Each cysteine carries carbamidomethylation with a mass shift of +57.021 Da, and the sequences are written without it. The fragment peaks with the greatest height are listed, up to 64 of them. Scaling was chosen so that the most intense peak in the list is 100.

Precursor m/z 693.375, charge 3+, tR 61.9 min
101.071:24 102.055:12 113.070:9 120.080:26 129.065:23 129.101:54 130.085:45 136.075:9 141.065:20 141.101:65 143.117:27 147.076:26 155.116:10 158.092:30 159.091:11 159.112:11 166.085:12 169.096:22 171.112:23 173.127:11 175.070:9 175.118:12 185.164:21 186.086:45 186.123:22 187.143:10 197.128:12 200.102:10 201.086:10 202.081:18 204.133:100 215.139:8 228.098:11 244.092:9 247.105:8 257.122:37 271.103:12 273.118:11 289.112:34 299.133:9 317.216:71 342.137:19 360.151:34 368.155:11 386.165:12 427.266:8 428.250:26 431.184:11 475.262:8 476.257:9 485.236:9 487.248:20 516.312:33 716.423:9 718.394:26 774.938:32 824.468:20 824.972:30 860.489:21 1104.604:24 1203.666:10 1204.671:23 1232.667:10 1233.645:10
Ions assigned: no assignments
Assignment: unassigned
Measured neutral mass: 2077.103 Da

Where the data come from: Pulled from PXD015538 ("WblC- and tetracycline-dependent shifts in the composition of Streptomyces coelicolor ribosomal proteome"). Sample: Streptomyces coelicolor A3(2). YEME cultures treated with 0.25 µg/ml tetracycline for 2 h; 70S ribosomes purified by sucrose gradient, urea denatured, reduced, alkylated, trypsin digested, C18 cleaned; nanoLC C18 100 min gradient, Q Exactive HCD, label-free quantification in MaxQuant. Experimental condition: strain: A3(2); material: 70S ribosome fraction; genotype: wild type; treatment: untreated. Protease used: trypsin. The measurements used Q Exactive as the mass spectrometer and HCD for fragmentation.